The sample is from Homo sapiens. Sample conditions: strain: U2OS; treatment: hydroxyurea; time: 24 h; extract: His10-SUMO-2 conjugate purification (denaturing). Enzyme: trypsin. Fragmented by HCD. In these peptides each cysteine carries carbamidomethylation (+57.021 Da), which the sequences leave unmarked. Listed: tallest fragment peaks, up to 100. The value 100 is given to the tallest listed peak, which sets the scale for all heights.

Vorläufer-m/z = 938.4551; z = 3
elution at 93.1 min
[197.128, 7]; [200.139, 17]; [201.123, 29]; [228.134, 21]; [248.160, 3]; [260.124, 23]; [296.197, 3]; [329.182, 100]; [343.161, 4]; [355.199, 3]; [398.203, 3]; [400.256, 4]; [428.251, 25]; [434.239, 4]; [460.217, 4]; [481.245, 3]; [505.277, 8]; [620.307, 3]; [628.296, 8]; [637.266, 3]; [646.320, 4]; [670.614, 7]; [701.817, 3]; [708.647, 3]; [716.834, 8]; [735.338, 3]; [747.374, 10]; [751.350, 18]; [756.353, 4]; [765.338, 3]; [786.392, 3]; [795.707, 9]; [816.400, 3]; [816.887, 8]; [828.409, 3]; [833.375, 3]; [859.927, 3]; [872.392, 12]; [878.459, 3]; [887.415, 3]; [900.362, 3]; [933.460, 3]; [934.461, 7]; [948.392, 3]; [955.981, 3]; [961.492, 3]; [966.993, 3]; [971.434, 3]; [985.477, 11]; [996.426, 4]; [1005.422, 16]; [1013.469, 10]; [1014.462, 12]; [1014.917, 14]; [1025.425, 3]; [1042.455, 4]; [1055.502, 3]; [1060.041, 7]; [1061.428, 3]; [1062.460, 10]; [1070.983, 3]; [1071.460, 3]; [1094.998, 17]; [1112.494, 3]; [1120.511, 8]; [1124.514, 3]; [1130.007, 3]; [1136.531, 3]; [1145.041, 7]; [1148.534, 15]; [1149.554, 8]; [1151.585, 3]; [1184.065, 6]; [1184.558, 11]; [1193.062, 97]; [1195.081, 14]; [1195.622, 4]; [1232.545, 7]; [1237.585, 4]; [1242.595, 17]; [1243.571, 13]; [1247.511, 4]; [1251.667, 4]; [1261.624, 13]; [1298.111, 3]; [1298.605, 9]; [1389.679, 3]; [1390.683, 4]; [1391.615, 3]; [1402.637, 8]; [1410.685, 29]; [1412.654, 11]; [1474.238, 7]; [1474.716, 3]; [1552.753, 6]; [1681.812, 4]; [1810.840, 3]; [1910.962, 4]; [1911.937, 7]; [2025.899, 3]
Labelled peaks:
329.182 b3
1193.062 y19(2+)
201.123 b2
428.251 b4
228.134 int. VQ
1242.595 y20(2+)
200.139 int. VQ-28
1094.998 y17(2+)
1148.534 y9
1243.571 b11-17
1261.624 y10
872.392 y7
985.477 y8
1184.558 y19-17(2+)
1013.469 y16(2+)
1298.605 y21-17(2+) iso1
505.277 y4
197.128 int. VP
1552.753 y12
1184.065 y19-18(2+)
400.256 a4
434.239 y3
1390.683 y11 iso1
1681.812 y13
2025.899 y16
296.197 int. VPV
1389.679 y11
735.338 y6
1298.111 y21-17(2+)
248.160 y2
1810.840 b15-17
620.307 y5
Call: TVQVPVYSEQEYQLYLHDDAWTK at M+1 (prob. 90%)
Modifications: none; Formula: C129H186N30O41; Calculated mass: 2811.3392 Da; Bonds covered: 17 of 22; Protein's organism: Homo sapiens; Observed mass: 2812.343 Da (M+1 peak); Residues the ladder does not order: T1-V2, P5-V6, S8-Q10, T22-K23